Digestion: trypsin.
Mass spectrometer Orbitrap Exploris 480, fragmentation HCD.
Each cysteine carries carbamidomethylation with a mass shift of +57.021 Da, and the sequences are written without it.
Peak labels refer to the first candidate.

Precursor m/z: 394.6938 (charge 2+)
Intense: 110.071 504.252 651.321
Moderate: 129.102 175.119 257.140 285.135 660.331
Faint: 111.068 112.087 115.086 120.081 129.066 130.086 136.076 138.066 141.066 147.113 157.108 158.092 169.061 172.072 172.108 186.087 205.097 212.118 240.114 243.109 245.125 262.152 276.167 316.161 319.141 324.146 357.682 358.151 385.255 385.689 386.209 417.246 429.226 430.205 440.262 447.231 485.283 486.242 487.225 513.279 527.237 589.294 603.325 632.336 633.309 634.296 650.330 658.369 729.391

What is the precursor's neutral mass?
In daltons, 787.373, from (m/z − 1.00728) × 2.

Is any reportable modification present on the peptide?
No, nothing to report.

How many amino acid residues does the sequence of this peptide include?
It has 7 residues.

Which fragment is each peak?
y1: 175.119
y2: 262.152
y4: 447.231
y5: 504.252
y6: 651.321
b2: 285.135
b5: 527.237
y1-18: 157.108
y1-17: 158.092
y2-17: 245.125
y3-17: 316.161
y4-18: 429.226
y4-17: 430.205
y5-18: 486.242
y5-17: 487.225
y6-18: 633.309
y6-17: 634.296
b3-18: 324.146
a2: 257.140
p-18^2+: 385.689
int(GN): 172.072
int(NA): 186.087
int(FG): 205.097
int(GNA): 243.109
int(FGN): 319.141
Imm-H: 110.071
Imm-R-17: 112.087
Imm-F: 120.081

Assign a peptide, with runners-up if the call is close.
HFGNASR
Match confidence: 99%
Could also be: none